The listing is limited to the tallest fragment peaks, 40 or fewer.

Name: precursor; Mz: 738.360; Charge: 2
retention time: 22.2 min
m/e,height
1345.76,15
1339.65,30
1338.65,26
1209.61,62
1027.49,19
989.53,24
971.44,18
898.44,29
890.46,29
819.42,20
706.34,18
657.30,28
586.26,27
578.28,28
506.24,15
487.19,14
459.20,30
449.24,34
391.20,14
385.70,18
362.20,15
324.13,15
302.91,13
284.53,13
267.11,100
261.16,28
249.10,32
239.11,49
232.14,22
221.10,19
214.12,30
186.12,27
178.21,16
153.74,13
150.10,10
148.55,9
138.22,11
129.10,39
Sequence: HEGYVALQESTNK [near certain, 99%]
Mods: none | Formula: C63H98N18O23 | Measured neutral mass: 1474.705 Da | Order taken from the database: N12-K13
Identified fragments: 129.10: y1-H2O, 239.11: a2, 249.10: b2-H2O, 261.16: y2, 267.11: b2, 324.13: b3, 362.20: y3, 385.70: b7++, 391.20: internal GYVA, 449.24: y4, 459.20: a4, 487.19: b4, 578.28: y5, 586.26: b5, 657.30: b6, 706.34: y6, 819.42: y7, 890.46: y8, 898.44: b8, 989.53: y9, 1027.49: b9, 1209.61: y11, 1338.65: y12, 1339.65: y12 13C

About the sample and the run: The origin of the sample is Flavobacterium johnsoniae UW101. Sample details: strain: UW101; extract: SDS-PAGE gel bands, trypsin digest. Digestion enzyme: trypsin. Acquired on Orbitrap Fusion Lumos.